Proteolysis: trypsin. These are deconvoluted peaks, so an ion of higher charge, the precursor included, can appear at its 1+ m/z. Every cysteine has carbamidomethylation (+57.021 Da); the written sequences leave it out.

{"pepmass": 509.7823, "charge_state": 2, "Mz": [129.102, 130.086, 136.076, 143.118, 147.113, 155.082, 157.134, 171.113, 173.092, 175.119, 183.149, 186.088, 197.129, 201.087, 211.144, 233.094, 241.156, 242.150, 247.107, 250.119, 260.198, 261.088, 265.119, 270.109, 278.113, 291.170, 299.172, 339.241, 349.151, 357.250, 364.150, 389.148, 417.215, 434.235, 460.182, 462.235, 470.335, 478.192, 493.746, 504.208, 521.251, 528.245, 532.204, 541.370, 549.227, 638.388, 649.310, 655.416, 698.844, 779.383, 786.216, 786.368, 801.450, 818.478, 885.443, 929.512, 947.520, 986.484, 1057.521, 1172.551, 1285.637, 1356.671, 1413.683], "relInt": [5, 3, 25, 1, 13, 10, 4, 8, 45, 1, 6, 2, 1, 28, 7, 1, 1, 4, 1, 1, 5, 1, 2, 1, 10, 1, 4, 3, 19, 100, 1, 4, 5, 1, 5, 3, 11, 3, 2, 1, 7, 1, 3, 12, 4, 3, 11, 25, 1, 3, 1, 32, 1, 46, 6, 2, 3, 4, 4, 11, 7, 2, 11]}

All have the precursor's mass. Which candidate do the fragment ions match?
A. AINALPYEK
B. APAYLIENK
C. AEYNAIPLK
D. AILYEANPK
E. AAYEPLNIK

C
How many b and y ions does each candidate match? 3 for A, 2 for B, 12 for C, 2 for D and 3 for E.

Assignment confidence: 99%
Labelled peaks: 357.250 [y3+], 818.478 [y7+], 173.092 [a2+], 201.087 [b2+], 136.076 [Y immonium], 655.416 [y6+], 349.151 [internal-YNA], 147.113 [y1+], 541.370 [y5+], 470.335 [y4+], 278.113 [internal-YN], 211.144 [internal-IP], 183.149 [internal-IP-CO], 129.102 [y1-H2O+], 460.182 [b4-H2O+], 260.198 [y2+], 549.227 [b5+], 299.172 [internal-NAI], 478.192 [b4+], 339.241 [y3-H2O+], 130.086 [y1-NH3+], 532.204 [b5-NH3+], 638.388 [y6-NH3+], 947.520 [y8+], 462.235 [internal-YNAI], 929.512 [y8-H2O+], 186.088 [internal-NA], 250.119 [internal-YN-CO], 364.150 [b3+], 801.450 [y7-NH3+]